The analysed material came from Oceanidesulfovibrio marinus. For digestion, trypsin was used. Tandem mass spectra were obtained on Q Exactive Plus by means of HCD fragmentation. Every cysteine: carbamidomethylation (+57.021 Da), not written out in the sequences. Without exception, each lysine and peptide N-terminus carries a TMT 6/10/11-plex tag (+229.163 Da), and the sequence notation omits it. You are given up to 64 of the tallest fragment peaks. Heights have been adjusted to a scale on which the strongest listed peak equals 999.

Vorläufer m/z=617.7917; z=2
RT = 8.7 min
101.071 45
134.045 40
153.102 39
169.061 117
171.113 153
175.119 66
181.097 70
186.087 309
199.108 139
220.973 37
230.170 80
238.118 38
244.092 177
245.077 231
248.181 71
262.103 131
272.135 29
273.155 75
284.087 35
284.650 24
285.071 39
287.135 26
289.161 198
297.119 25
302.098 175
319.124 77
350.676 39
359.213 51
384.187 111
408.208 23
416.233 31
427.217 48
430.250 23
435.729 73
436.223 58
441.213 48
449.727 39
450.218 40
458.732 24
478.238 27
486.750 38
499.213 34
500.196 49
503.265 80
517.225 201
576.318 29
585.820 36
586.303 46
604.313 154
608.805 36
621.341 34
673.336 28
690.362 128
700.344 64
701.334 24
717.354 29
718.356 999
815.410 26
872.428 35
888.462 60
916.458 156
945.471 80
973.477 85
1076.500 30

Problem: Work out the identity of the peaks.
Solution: 134.045 y1, 262.103 y2, 319.124 y3, 517.225 y5, 359.213 b1, 416.233 b2, 503.265 b3, 604.313 b4, 718.356 b5, 815.410 b6, 916.458 b7, 973.477 b8, 244.092 y2-H2O, 245.077 y2-NH3, 302.098 y3-NH3, 499.213 y5-H2O, 500.196 y5-NH3, 586.303 b4-H2O, 700.344 b5-H2O, 701.334 b5-NH3, 576.318 a4, 690.362 a5, 888.462 a7, 171.113 int. PT-CO, 181.097 int. PT-H2O, 186.087 int. GQ, 199.108 int. PT, 287.135 int. TGQ, 384.187 int. PTGQ, 101.071 Imm-Q, 230.170 whole tag

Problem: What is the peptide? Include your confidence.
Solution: EGSTNPTGQD
Match confidence: 99%

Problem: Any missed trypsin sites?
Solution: No.